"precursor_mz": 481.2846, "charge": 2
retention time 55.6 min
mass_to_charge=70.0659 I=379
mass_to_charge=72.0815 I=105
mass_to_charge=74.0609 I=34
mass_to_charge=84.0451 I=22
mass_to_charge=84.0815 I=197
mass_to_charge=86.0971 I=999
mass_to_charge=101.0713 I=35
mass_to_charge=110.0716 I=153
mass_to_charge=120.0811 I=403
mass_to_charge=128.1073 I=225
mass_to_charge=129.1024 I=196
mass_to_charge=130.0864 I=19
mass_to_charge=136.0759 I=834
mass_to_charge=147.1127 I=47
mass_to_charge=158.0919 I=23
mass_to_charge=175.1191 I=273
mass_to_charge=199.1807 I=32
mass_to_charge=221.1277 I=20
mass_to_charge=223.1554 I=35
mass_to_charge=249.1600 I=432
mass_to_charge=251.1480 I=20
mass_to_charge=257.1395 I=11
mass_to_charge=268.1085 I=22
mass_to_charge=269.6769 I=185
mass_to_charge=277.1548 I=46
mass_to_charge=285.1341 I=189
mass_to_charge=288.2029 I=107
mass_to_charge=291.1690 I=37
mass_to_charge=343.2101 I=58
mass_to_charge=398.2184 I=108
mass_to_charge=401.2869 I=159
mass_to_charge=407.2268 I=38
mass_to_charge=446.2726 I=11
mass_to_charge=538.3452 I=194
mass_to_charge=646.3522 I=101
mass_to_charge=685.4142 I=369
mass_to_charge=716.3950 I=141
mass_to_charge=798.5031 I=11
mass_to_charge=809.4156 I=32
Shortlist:
  YIFHILR, 99%
Modifications: none | Molecular formula: C48H72N12O9 | Error: +0.1 ppm | Bonds covered: 6 of 6 | Measured neutral mass: 960.555 Da | Order not shown by the fragments: none
Marked peaks:
mz,ion
86.0971,L/I immonium
110.0716,H immonium
120.0811,F immonium
136.0759,Y immonium
158.0919,y1-NH3+
175.1191,y1+
223.1554,HI-CO internal
249.1600,a2+
251.1480,HI internal
257.1395,FH-CO internal
269.6769,y4++
277.1548,b2+
285.1341,FH internal
288.2029,y2+
343.2101,y5++
398.2184,IFH internal
401.2869,y3+
538.3452,y4+
685.4142,y5+
798.5031,y6+

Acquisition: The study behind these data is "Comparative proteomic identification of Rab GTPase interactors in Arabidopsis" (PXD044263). Sample species: Arabidopsis thaliana. The sample: strain: Col-0; material: roots; treatment: naphthyl acetic acid; dose: 5 µM; time: 3 days after treatment (17 days growth); medium: 0.3x Murashige and Skoog, 1% sucrose, liquid; extract: anti-GFP co-immunoprecipitation of crosslinked microsomes. Enzyme: trypsin. MS instrument: Q Exactive.